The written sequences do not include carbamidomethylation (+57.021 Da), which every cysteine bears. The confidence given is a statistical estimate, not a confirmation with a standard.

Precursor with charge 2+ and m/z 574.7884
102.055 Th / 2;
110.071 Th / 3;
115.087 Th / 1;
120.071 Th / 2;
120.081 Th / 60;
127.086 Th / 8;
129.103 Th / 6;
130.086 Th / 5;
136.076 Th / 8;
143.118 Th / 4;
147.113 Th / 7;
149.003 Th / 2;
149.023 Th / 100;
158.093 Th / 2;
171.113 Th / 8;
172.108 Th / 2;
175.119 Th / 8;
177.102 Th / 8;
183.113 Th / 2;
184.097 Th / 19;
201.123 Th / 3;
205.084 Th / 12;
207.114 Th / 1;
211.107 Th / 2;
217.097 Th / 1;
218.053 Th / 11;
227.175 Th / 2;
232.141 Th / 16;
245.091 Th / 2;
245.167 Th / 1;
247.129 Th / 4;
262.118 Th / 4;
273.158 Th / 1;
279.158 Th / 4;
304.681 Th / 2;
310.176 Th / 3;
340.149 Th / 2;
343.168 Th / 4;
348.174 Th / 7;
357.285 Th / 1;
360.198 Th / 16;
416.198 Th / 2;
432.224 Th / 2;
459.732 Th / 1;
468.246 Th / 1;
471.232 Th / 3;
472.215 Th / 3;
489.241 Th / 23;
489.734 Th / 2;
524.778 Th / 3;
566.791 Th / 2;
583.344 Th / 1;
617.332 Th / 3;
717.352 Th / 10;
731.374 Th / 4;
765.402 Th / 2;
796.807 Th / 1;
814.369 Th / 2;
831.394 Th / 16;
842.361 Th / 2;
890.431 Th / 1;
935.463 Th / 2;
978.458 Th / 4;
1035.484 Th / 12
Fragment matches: {"y1": 175.119, "y2": 232.141, "y3": 360.198, "y4": 489.241, "y5": 717.352, "y6": 831.394, "y6++": 416.198, "y7": 978.458, "y7++": 489.734, "y8": 1035.484, "b2": 171.113, "b4": 432.224, "y1-NH3": 158.093, "y3-NH3": 343.168, "y4-H2O": 471.232, "y4-NH3": 472.215, "y6-NH3": 814.369, "a2": 143.118, "FN internal": 262.118, "Imm-E": 102.055, "Imm-F": 120.081}
Best candidate: LGFNK[Succinyl]EQGR (confidence 90%)
Modified residues: succinylation on K5; Formula: C49H77N15O17; Monoisotopic mass: 1147.5622 Da; Precursor error: +0.1 ppm; Explained intensity: 44%; From protein: Superoxide dismutase [Mn], mitochondrial (Sod2, P09671); Precursor neutral mass: 1147.562 Da; Termini: one end was not made by the enzyme

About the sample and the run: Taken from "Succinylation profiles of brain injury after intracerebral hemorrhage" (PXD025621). The sample is from Mus musculus. Brain tissue lysed in urea buffer with nicotinamide and trichostatin A, trypsin-digested, succinyllysine peptides enriched with antibody beads, C18 ZipTip desalting; EASY-nLC 1200 reverse-phase gradient, Q Exactive HF(-X) data-dependent HCD, label-free quantification. Experimental condition: strain: C57BL/6; material: brain tissue; treatment: sham (saline injection); time: 3 days after surgery; extract: succinyllysine-enriched peptides. The protease here was trypsin. Fragment spectra were generated by HCD and measured on Q Exactive HF.